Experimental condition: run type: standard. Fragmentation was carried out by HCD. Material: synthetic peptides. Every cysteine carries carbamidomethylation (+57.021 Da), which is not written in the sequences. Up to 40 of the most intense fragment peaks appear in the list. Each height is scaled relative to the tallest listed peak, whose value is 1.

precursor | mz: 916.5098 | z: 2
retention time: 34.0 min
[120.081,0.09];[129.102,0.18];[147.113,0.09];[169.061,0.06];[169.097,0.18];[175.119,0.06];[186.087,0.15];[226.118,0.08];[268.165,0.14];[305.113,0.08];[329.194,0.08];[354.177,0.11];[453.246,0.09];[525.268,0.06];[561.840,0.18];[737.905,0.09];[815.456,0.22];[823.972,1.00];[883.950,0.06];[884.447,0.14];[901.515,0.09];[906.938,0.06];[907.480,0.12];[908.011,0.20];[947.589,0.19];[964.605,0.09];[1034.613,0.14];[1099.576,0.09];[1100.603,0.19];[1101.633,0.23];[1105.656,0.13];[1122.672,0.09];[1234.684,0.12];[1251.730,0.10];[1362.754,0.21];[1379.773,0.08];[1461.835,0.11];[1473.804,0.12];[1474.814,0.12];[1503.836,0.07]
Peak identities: y1 at 175.119, y3 at 329.194, y9 at 964.605, y11 at 1122.672, y11++ at 561.840, y13 at 1379.773, y16++ at 823.972, b2 at 186.087, b4 at 354.177, b5 at 453.246, b15 at 1503.836, y10-NH3 at 1034.613, y11-NH3 at 1105.656, y12-NH3 at 1234.684, y13-NH3 at 1362.754, y16-NH3++ at 815.456, b2-NH3 at 169.061, PA internal at 169.097, QP internal at 226.118, PAV internal at 268.165, PAVQE internal at 525.268
Suggested sequence: GQPAVQEASPGVLLRGPR (confidence 90%)
Mods: none; Molecular formula: C79H134N26O24; Monoisotopic mass: 1831.0064 Da; Error: -0.8 ppm; Bonds covered: 7 of 17; Measured neutral mass: 1831.005 Da; Order not shown by the fragments: G1-Q2, P3-A4, Q6-E7, A8-S9, P10-R15, G16-P17